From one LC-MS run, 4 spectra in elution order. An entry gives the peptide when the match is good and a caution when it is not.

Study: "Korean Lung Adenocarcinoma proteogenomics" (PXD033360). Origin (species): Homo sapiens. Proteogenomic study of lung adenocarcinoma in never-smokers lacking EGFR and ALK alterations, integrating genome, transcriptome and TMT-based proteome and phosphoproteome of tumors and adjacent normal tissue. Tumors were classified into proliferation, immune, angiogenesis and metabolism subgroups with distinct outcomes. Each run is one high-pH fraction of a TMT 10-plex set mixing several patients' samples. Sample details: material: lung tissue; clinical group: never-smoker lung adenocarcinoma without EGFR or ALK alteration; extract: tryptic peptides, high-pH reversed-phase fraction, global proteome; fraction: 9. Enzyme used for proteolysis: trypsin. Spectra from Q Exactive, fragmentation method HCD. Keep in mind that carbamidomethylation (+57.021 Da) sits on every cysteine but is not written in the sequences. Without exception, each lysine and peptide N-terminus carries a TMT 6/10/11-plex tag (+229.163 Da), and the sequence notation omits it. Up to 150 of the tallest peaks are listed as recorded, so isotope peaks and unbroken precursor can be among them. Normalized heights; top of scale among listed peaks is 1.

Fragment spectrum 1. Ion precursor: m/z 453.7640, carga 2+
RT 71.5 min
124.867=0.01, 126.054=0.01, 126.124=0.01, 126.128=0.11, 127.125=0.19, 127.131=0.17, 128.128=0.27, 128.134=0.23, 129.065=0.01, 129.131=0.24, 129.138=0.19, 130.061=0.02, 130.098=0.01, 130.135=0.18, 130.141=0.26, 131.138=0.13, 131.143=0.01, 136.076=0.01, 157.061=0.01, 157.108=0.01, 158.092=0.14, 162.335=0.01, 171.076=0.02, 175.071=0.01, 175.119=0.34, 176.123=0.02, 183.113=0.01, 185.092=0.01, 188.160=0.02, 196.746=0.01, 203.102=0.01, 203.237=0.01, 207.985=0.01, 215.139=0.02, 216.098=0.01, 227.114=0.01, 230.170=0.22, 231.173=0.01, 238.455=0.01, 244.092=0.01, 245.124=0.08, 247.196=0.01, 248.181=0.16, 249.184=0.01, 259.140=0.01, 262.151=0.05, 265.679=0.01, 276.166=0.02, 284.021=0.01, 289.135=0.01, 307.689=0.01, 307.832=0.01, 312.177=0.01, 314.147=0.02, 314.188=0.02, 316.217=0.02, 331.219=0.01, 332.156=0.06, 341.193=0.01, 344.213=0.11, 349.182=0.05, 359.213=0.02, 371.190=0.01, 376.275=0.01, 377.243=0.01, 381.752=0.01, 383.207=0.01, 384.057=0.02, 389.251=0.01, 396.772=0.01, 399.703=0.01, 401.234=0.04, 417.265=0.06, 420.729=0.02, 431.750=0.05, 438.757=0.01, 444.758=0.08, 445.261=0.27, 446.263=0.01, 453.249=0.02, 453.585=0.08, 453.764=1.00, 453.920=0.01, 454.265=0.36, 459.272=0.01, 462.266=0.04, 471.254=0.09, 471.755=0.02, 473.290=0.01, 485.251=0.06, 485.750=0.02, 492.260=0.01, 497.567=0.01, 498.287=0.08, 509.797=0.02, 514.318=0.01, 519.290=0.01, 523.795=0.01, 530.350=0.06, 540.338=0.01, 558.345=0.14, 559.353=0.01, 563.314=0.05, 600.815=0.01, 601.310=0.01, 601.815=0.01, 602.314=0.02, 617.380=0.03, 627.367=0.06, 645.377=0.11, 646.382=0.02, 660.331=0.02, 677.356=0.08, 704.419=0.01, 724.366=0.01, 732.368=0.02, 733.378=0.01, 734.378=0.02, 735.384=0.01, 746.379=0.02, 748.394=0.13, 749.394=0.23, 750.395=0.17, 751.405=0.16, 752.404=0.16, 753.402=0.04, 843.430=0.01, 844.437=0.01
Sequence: not identified

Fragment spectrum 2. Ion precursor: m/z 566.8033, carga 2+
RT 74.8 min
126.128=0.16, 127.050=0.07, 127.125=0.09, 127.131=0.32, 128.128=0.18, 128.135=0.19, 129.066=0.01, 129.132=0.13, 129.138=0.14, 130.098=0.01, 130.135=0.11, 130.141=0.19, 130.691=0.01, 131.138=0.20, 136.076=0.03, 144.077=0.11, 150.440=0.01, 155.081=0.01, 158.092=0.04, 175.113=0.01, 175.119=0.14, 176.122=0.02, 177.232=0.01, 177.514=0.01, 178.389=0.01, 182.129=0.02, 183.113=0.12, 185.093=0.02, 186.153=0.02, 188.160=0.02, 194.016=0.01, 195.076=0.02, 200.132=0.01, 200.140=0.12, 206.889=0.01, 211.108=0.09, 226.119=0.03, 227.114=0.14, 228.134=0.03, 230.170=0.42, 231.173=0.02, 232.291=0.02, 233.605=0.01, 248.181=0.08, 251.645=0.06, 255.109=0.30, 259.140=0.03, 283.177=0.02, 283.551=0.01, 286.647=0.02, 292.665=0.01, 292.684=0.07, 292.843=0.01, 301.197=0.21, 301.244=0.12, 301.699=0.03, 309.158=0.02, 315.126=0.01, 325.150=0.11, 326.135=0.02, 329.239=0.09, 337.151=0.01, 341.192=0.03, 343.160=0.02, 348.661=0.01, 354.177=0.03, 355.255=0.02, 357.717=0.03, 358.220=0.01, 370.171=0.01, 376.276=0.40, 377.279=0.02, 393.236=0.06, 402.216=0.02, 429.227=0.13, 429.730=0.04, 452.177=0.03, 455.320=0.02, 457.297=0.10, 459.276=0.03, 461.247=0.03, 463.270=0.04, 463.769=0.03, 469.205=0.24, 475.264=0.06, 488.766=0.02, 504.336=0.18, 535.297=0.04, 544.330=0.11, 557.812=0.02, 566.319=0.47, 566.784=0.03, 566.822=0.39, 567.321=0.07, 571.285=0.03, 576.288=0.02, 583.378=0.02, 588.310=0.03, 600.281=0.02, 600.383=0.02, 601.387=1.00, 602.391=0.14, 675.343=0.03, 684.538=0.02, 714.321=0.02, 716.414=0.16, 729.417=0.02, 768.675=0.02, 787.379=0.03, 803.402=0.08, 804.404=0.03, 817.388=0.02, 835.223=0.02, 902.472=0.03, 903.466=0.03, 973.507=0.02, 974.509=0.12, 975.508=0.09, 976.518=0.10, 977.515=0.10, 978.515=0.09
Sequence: not identified

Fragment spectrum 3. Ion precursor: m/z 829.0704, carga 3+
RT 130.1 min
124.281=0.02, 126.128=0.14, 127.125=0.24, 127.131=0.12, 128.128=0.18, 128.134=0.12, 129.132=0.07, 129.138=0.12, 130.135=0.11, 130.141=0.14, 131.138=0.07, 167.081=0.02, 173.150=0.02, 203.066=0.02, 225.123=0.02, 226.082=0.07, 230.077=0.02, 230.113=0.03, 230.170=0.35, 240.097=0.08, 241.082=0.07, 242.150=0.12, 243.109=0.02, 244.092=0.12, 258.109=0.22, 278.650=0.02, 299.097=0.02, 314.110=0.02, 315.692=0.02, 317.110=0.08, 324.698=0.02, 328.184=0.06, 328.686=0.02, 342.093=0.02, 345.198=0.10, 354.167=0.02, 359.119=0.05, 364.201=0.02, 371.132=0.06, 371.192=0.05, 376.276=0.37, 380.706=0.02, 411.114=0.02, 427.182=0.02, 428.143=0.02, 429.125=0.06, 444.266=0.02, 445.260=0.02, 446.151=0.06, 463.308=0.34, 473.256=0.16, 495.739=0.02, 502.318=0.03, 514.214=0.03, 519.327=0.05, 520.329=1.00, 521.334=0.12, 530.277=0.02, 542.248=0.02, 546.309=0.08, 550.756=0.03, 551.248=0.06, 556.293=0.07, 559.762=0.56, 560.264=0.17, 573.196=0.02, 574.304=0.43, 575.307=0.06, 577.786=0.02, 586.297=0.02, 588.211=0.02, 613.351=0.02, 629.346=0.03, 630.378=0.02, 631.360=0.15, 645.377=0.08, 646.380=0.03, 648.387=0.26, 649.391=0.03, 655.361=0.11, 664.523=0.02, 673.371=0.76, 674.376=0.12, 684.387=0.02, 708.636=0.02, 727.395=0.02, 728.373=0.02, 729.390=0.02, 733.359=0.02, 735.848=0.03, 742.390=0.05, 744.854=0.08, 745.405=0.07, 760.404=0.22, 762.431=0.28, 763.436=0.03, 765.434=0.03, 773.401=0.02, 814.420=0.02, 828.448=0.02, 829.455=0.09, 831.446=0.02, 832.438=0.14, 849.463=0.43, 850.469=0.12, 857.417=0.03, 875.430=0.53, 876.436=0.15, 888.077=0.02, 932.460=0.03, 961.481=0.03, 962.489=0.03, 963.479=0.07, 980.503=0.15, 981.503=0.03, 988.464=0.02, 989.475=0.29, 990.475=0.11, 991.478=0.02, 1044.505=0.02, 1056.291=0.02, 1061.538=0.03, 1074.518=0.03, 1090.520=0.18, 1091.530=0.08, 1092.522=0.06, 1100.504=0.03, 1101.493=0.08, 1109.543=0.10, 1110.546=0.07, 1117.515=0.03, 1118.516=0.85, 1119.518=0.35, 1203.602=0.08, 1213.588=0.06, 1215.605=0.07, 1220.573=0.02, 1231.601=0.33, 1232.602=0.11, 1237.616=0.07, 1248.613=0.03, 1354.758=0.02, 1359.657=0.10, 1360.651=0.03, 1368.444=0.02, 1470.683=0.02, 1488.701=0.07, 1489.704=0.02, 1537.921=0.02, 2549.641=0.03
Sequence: unassigned

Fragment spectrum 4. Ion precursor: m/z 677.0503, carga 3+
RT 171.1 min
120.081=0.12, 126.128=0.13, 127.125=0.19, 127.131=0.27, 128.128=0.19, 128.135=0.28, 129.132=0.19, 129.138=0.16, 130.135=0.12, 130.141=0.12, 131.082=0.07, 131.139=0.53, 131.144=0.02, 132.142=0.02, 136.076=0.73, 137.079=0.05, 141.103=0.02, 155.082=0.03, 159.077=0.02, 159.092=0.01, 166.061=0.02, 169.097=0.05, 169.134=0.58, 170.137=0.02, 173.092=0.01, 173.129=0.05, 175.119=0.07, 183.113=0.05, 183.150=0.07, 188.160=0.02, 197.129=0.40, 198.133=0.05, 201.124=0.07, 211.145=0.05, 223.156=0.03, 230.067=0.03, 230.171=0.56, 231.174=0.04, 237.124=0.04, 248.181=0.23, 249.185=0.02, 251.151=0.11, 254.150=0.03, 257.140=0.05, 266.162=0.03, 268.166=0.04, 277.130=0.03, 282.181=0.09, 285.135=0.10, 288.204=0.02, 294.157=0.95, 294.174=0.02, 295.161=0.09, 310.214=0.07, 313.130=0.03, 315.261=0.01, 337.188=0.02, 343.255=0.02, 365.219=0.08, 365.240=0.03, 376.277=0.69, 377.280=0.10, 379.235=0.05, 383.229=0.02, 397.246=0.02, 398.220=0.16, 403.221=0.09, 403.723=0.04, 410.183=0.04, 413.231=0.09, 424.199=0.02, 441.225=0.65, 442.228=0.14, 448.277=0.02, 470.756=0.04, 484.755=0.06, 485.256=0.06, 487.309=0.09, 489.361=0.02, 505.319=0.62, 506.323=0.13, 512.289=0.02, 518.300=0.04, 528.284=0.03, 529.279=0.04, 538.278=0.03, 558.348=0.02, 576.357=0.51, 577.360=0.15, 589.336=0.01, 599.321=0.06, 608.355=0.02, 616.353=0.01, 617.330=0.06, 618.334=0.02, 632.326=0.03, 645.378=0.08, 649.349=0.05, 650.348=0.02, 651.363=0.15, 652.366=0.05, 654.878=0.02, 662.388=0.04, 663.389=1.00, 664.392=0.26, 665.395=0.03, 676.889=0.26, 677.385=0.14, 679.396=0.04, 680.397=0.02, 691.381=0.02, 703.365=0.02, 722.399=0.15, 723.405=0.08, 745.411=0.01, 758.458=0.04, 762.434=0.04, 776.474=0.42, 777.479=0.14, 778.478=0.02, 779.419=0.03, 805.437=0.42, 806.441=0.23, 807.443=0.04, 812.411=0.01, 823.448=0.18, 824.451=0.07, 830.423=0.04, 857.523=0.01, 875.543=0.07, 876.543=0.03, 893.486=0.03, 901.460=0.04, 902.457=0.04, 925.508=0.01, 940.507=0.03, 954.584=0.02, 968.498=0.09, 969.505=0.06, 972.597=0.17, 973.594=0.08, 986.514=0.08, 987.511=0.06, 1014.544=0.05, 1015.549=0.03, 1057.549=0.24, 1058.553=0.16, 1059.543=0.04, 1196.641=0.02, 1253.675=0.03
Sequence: unidentified